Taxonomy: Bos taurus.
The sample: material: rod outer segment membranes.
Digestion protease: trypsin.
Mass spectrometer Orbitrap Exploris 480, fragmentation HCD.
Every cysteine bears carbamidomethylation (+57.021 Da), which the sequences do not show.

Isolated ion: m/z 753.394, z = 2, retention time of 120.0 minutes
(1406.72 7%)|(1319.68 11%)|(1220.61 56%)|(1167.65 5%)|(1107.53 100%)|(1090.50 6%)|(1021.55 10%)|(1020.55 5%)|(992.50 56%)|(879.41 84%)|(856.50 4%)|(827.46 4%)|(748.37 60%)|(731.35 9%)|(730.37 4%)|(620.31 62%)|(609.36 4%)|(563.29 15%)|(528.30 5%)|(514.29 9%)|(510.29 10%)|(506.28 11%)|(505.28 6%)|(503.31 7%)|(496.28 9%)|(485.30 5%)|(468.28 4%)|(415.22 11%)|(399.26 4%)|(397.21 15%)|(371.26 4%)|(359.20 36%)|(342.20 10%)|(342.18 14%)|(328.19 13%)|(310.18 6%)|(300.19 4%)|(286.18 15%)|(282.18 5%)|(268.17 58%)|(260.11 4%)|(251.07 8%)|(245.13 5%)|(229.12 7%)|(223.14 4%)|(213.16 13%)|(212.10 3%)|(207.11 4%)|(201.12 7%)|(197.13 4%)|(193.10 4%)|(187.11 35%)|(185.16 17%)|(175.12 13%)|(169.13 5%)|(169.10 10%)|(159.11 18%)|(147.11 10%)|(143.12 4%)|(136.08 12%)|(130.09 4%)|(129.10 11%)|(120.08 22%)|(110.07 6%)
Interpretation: VSVLDLMQGGFPSR
Confidence: 0.99
Elemental formula: C66H108N18O20S | Calculated monoisotopic mass: 1504.7708 Da | Share of listed intensity explained: 83% | Bonds covered: 11 of 13 | Protein: Unconventional myosin-VI (MYO6, E1BPK6) | Taxon: Bos taurus | Specificity: one end was not made by the enzyme
Ions assigned:
120.08 immonium F
159.11 a(2)
169.10 b(2)-H2O
175.12 y(1)
185.16 int(VL-CO)
187.11 b(2)
201.12 int(LD-CO)
213.16 int(VL)
229.12 int(LD)
245.13 int(FP)
260.11 int(MQ)
268.17 b(3)-H2O
282.18 int(SVL-H2O)
286.18 b(3)
300.19 int(SVL)
328.19 int(VLD)
342.18 y(3)-NH3
342.20 int(LDL)
359.20 y(3)
371.26 a(4)
399.26 b(4)
415.22 int(SVLD)
496.28 b(5)-H2O
506.28 y(4)
514.29 b(5)
563.29 y(5)
609.36 b(6)-H2O
620.31 y(6)
730.37 y(7)-H2O
731.35 y(7)-NH3
748.37 y(7)
879.41 y(8)
992.50 y(9)
1090.50 y(10)-NH3
1107.53 y(10)
1220.61 y(11)
1319.68 y(12)